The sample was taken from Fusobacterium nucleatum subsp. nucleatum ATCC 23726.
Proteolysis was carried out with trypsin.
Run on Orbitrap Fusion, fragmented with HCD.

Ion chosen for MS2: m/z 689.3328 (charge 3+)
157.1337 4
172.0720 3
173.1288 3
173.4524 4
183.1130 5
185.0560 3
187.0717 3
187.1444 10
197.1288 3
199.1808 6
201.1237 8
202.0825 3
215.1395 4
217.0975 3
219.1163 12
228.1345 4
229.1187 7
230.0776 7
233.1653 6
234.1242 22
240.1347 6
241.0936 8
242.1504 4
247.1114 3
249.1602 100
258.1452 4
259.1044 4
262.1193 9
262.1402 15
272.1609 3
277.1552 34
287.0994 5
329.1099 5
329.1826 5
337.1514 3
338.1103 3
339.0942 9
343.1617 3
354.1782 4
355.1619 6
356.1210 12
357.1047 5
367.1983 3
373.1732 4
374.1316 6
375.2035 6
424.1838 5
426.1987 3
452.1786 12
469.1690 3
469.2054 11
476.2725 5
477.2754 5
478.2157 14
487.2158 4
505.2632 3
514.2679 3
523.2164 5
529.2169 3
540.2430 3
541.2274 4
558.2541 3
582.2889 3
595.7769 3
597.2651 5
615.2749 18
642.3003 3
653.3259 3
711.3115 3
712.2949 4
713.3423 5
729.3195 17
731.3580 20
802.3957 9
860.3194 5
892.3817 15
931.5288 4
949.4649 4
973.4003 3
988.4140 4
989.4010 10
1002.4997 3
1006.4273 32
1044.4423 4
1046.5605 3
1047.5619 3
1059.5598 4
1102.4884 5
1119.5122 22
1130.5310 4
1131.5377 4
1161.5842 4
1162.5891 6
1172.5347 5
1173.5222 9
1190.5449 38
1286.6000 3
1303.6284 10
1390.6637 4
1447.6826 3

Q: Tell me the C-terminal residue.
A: K = lysine.

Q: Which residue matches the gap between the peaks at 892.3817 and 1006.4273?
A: A gap of 114.0456 fits asparagine (N), residue mass 114.0429.

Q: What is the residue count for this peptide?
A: The peptide is 18 residues long.

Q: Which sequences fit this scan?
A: {"YLLDNGSIAINYNHSEDK": 0.99}

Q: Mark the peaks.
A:
| m/z | ion |
|---|---|
| 172.0720 | internal NG |
| 173.1288 | internal SI-CO |
| 183.1130 | internal SI-H2O |
| 201.1237 | internal SI |
| 202.0825 | internal DN-CO |
| 228.1345 | internal IN |
| 229.1187 | internal LD |
| 230.0776 | internal DN |
| 240.1347 | internal GSI-H2O |
| 241.0936 | internal NGS-H2O |
| 249.1602 | a2 |
| 258.1452 | internal GSI |
| 259.1044 | internal NGS |
| 262.1402 | y2 |
| 272.1609 | internal SIA |
| 277.1552 | b2 |
| 287.0994 | internal DNG |
| 329.1826 | internal GSIA |
| 343.1617 | internal LDN |
| 373.1732 | y3-H2O |
| 374.1316 | internal DNGS |
| 469.1690 | internal HSED |
| 477.2754 | a4 |
| 478.2157 | y4 |
| 505.2632 | b4 |
| 529.2169 | internal NYNH |
| 595.7769 | y10 2+ |
| 597.2651 | y5-H2O |
| 615.2749 | y5 |
| 711.3115 | y6-H2O |
| 712.2949 | y6-NH3 |
| 729.3195 | y6 |
| 892.3817 | y7 |
| 988.4140 | y8-H2O |
| 989.4010 | y8-NH3 |
| 1006.4273 | y8 |
| 1102.4884 | y9-NH3 |
| 1119.5122 | y9 |
| 1172.5347 | y10-H2O |
| 1173.5222 | y10-NH3 |
| 1190.5449 | y10 |
| 1286.6000 | y11-NH3 |
| 1303.6284 | y11 |
| 1390.6637 | y12 |
| 1447.6826 | y13 |